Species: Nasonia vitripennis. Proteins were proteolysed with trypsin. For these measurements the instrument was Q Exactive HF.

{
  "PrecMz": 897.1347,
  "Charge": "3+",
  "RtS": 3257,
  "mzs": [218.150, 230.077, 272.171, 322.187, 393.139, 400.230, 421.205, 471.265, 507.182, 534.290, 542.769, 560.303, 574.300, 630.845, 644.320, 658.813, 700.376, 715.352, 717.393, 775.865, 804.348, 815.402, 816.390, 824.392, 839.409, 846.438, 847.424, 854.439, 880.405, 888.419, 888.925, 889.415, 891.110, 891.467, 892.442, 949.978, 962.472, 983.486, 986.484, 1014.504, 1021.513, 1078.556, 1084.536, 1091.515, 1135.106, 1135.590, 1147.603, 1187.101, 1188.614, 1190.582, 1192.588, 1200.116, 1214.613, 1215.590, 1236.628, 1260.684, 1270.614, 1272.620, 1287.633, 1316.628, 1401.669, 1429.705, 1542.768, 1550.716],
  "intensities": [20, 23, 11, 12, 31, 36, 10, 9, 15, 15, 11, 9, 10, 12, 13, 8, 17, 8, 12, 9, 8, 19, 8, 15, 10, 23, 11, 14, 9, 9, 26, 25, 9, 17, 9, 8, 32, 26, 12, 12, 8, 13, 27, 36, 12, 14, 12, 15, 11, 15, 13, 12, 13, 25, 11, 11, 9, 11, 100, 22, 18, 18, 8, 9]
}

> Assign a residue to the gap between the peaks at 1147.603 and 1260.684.
For a gap of 113.081, the match is leucine or isoleucine (L/I), with residue mass 113.084.

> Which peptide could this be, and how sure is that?
- KYELKEDQIILTMTHEQSGQVAK (99%)

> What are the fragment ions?
218.15 y2 | 421.21 b3 | 534.29 b4 | 542.77 y10++ | 574.30 b9++ | 630.85 b10++ | 658.81 y12++ | 715.35 y13++ | 717.39 y7 | 846.44 y8 | 854.44 y22+++ | 889.42 b7-NH3 | 891.47 p-NH3+++ | 949.98 y17++ | 983.49 y9 | 1014.50 y18++ | 1078.56 y19++ | 1084.54 y10 | 1135.11 y20++ | 1147.60 b9 | 1187.10 b20++ | 1215.59 y11 | 1236.63 b21++ | 1260.68 b10 | 1272.62 y22-NH3++ | 1316.63 y12 | 1429.71 y13 | 1542.77 y14